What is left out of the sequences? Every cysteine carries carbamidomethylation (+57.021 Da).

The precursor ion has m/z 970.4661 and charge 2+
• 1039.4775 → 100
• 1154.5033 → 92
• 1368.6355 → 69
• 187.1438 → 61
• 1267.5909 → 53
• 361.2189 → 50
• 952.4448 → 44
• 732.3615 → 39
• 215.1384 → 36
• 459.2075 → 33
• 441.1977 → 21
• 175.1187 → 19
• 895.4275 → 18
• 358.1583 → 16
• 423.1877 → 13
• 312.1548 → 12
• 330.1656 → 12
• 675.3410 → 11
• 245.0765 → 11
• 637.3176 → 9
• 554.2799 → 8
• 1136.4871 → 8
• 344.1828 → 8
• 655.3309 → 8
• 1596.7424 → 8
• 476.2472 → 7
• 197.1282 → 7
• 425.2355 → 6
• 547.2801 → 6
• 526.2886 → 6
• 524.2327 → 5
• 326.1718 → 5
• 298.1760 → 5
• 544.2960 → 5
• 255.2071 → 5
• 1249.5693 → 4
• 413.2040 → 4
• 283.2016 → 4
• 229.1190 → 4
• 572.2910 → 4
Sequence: TLEDLTLDSGYGGAADSVR
Assignment confidence: 99%
Precursor error: +0.3 ppm
Matched intensity: 93%
Cleavages seen: 15 of 18
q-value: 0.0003
Neutral mass: 1938.918 Da
Matched peaks: y1 (175.1187), a2 (187.1438), b2-H2O (197.1282), b2 (215.1384), int(DL) (229.1190), int(ED) (245.0765), int(DLT-H2O) (312.1548), b3-H2O (326.1718), int(DLT) (330.1656), b3 (344.1828), int(LED) (358.1583), y3 (361.2189), b4-H2O (441.1977), b4 (459.2075), y4 (476.2472), a5 (544.2960), y5 (547.2801), b5-H2O (554.2799), b5 (572.2910), b6-H2O (655.3309), y7 (675.3410), y8 (732.3615), y9 (895.4275), y10 (952.4448), y11 (1039.4775), y12-H2O (1136.4871), y12 (1154.5033), y13-H2O (1249.5693), y13 (1267.5909), y14 (1368.6355), y16 (1596.7424)

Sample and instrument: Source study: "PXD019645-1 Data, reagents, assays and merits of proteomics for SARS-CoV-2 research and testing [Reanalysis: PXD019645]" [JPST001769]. Protein cleavage by trypsin. Analysis was carried out on Orbitrap Fusion Lumos.